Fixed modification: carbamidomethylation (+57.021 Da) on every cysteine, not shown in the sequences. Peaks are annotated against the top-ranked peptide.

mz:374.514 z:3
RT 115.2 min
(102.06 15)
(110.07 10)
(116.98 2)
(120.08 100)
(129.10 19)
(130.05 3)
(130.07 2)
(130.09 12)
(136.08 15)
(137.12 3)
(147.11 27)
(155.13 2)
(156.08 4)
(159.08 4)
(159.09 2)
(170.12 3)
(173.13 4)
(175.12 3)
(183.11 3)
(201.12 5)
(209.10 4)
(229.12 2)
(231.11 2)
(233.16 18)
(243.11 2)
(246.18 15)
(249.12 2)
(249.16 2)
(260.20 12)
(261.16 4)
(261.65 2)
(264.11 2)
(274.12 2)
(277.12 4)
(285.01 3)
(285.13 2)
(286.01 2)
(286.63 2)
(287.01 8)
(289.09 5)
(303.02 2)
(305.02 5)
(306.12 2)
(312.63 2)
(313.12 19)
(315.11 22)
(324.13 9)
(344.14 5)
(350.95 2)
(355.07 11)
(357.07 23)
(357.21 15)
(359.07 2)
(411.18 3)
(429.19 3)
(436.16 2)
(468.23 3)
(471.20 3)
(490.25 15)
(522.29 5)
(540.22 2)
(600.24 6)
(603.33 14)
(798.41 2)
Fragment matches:
ion	m/z
Imm-F	120.08
y_1	147.11
y_1-H2O	129.10
y_3-H2O	357.21
y_2	246.18
Imm-E	102.06
y_1-NH3	130.09
Imm-H	110.07
b_3	324.13
b_5	600.24
int(EV-CO)	201.12
y_4	522.29
int(AH)	209.10
int(FE)	277.12
a_2	159.08
y_7 2+	468.23
b_4	471.20
int(HF)	285.13
b_3-H2O	306.12
int(EV)	229.12
int(FE-CO)	249.12
y_6	798.41
y_4 2+	261.65
Possible peptides:
1. DAHFEFEVK (confidence 0.99)
Modified residues: none
Share of listed intensity explained: 52%
Bond coverage: 6 of 8
From protein: Kinesin-like protein KIF16B (KIF16B, Q96L93)
Organism: Homo sapiens
Neutral mass: 1120.520 Da

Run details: Taxonomy: Homo sapiens. Recorded for this sample: material: breast tumour tissue (FFPE) spiked with super-SILAC mix. The peptides come from proteins digested with trypsin. MS/MS fragmentation: HCD.